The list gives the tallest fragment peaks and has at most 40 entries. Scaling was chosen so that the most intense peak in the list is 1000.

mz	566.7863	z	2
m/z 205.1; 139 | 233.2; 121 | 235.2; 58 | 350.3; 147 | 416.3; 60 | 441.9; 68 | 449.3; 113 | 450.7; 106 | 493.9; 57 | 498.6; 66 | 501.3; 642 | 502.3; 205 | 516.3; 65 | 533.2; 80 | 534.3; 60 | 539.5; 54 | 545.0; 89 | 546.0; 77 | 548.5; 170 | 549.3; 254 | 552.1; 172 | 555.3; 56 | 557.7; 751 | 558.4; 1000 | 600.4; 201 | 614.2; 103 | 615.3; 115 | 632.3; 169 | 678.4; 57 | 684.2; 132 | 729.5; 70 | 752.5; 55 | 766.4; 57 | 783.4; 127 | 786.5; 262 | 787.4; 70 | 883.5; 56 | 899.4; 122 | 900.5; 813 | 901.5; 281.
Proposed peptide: TMNGEVPGLSK
Posterior probability: 99%
Modified residues: none | Molecular formula: C47H81N13O17S | Bonds covered: 6 of 10 | Measured neutral mass: 1131.558 Da | Order not fixed by the main ion series: T1-M2, P7-L9, S10-K11
Fragment annotation: 501.3 y5; 600.4 y6; 729.5 y7; 786.5 y8; 900.5 y9; 450.7 y9^2; 233.2 b2; 533.2 b5; 632.3 b6; 899.4 b9; 883.5 y9-17; 614.2 b6-18; 615.3 b6-17; 205.1 a2; 557.7 prec-18^2; 502.3 y5 M+1; 787.4 y8 M+1; 901.5 y9 M+1

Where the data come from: The study's record names Bathymodiolus thermophilus and Bathymodiolus azoricus. Protease used: trypsin. MS2 resolution: low (0.5 m/z tolerance).